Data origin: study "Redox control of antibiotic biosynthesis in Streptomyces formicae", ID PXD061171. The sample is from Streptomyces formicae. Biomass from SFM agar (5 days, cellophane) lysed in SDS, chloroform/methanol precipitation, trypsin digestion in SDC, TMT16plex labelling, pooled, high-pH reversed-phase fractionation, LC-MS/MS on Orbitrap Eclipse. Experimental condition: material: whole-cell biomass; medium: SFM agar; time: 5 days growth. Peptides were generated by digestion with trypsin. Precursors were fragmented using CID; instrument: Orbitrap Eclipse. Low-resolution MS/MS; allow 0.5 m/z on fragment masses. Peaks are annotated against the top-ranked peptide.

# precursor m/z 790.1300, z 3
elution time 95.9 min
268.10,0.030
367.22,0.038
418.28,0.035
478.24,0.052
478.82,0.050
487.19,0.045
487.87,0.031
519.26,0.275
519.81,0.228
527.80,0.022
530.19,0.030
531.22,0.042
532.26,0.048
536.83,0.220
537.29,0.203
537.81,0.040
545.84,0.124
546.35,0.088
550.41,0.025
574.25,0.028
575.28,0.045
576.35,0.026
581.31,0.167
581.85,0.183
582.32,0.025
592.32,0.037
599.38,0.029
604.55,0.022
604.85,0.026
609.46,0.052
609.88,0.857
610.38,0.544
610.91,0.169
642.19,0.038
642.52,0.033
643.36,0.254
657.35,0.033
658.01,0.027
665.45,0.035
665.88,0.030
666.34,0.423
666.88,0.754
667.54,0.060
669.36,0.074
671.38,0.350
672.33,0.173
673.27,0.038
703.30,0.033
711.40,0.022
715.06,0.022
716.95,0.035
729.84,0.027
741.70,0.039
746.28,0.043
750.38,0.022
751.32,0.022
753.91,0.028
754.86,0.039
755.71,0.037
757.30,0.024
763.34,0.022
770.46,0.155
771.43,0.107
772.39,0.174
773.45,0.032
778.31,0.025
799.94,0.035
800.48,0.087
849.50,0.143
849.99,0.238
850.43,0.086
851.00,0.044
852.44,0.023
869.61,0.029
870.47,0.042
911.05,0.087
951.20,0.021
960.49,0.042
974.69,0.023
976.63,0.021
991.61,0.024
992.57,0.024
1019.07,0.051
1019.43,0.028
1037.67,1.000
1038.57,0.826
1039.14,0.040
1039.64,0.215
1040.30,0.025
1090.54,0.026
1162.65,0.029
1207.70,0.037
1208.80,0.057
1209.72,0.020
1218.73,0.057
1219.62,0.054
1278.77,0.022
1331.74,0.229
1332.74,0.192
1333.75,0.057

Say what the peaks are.
m/z 574.25: y5
m/z 671.38: y6 +P
m/z 770.46: y7 +V
m/z 869.61: y8 +V
m/z 1037.67: y10 +PA
m/z 519.26: y10 2+
m/z 1207.70: y12 +GL
m/z 604.55: y12 2+
m/z 1278.77: y13 +A
m/z 418.28: b1 +[+304.2071]-L
m/z 991.61: b6
m/z 1090.54: b7 +V
m/z 545.84: b7 2+
m/z 581.31: b8 2+ +A
m/z 1218.73: b9 +G
m/z 609.88: b9 2+
m/z 1331.74: b10 +L
m/z 666.88: b10 2+
m/z 849.99: b14 2+
m/z 672.33: y6 isotope
m/z 1038.57: y10 isotope
m/z 1219.62: b9 isotope
m/z 1332.74: b10 isotope

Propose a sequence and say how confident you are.
[+304.2071]-LIEETTVAGLPAVVPQITGR, confident, 99%

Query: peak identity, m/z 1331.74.
m/z 1331.74 is labelled b10, which refers to the first 10 residues (LIEETTVAGL), charge 1+.

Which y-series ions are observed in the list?
y5, y6, y7, y8, y10, y12 and y13.

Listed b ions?
b1, b6, b7, b8, b9, b10 and b14.